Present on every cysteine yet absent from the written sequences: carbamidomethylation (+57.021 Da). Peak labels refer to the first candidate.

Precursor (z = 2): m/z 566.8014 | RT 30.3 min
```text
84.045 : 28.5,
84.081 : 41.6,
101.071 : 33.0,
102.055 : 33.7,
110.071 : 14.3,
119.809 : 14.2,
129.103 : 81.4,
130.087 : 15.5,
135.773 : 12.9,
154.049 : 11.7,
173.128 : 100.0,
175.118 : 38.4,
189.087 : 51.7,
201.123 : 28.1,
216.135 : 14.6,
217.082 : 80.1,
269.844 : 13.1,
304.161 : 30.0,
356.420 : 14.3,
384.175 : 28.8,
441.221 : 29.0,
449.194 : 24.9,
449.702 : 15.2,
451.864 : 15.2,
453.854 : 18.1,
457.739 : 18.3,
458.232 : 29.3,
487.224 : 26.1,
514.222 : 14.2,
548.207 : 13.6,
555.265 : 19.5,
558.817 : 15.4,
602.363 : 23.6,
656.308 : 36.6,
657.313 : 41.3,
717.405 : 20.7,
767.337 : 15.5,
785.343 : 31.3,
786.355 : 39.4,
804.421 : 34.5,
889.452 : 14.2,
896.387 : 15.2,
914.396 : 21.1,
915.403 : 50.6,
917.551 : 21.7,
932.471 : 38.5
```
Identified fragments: {"y(1)": 175.12, "y(2)": 304.16, "y(5)": 602.36, "y(7)": 804.42, "y(8)": 932.47, "b(2)": 201.12, "y(8)-H2O++": 457.74, "y(8)-NH3++": 458.23, "a(2)": 173.13, "E-H2O immonium": 84.05, "K-NH3 immonium": 84.08, "Q immonium": 101.07, "E immonium": 102.06}
Hits:
1. SIQSDIGKER: 99%
Chemical formula: C46H81N15O18; Precursor error: -0.1 ppm; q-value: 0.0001; Neutral mass: 1131.588 Da

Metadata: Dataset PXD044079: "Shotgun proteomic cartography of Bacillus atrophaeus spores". Material from Bacillus atrophaeus ATCC 9372 was analysed. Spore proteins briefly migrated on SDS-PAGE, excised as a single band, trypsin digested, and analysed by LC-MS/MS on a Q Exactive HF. The sample: strain: ATCC 9372; material: spores; extract: SDS-PAGE single band, trypsin digest. Peptides were generated by digestion with trypsin. For these measurements the instrument was Q Exactive HF.